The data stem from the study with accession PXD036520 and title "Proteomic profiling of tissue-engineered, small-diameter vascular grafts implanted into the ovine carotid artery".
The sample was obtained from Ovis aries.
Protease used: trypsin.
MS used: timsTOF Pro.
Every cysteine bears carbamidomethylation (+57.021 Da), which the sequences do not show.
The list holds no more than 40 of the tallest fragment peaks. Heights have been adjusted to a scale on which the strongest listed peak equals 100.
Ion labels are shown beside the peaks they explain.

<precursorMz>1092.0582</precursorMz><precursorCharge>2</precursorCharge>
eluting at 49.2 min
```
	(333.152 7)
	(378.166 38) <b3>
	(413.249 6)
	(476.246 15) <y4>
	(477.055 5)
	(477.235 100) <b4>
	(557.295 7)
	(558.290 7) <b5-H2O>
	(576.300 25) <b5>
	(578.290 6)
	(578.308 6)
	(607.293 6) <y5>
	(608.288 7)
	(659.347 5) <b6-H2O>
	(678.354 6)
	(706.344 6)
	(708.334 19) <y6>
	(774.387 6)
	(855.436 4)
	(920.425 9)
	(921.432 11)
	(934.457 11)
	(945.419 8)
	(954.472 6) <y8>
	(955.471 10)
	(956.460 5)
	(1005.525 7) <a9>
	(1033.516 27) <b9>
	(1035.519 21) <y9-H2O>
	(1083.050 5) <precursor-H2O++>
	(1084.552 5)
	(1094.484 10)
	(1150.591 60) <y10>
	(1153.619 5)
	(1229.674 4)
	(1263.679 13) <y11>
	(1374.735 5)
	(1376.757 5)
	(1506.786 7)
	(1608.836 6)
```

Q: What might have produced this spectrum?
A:
1. DVYVVTDQIPVFVTMSQKN (99%)